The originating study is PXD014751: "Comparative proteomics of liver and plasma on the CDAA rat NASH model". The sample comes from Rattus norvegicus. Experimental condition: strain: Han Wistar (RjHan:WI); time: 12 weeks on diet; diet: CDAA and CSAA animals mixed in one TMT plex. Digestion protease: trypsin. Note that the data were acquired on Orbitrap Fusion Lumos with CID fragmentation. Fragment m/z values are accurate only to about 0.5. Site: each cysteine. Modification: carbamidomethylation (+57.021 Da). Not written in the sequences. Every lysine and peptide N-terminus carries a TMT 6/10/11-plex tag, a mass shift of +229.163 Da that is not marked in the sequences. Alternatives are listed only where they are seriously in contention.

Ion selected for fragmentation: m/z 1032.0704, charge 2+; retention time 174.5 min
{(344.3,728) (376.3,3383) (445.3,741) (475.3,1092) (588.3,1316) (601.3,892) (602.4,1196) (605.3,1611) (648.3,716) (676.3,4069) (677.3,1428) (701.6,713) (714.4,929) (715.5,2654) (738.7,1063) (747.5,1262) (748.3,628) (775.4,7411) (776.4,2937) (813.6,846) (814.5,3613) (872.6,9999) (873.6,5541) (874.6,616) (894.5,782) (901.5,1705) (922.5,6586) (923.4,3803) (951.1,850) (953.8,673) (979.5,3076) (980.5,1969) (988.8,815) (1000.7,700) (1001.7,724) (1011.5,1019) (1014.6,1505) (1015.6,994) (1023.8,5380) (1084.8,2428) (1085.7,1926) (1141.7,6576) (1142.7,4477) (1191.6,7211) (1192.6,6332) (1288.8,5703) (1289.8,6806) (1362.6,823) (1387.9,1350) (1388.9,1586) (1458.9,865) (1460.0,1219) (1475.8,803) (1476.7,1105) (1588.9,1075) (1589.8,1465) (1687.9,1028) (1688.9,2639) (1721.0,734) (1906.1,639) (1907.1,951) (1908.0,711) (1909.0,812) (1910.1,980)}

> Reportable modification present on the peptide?
No, nothing to report.

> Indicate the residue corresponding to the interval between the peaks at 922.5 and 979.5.
The difference is 57.0, which corresponds to glycine (G), residue mass 57.0.

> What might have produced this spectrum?
1) NTCAVFGPDGNLLVK | 0.99

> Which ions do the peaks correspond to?
b1 at 344.3 | y1 at 376.3 | b2 at 445.3 | y2 at 475.3 | b3-NH3 or y3 at 588.3 | b3 at 605.3 | a4 at 648.3 | b4 at 676.3 | b4 isotope at 677.3 | y4 at 701.6 | a5 at 747.5 | b5 at 775.4 | b5 isotope at 776.4 | y6 at 872.6 | y6 isotope at 873.6 | a6 at 894.5 | b6 at 922.5 | b6 isotope at 923.4 | b7 at 979.5 | b7 isotope at 980.5 | y8 at 1084.8 | y8 isotope at 1085.7 | y9 at 1141.7 | y9 isotope at 1142.7 | b9 at 1191.6 | b9 isotope at 1192.6 | y10 at 1288.8 | b11 at 1362.6 | y11 at 1387.9 | y12 at 1458.9 | b12 at 1475.8 | b13 at 1588.9 | b14 at 1687.9

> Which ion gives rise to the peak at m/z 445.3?
At m/z 445.3: b2, corresponding to the first 2 residues (NT), charge 1+.

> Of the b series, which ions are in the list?
b1, b2, b3, b4, b5, b6, b7, b9, b11, b12, b13 and b14.

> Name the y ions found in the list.
y1, y2, y4, y6, y8, y9, y10, y11 and y12.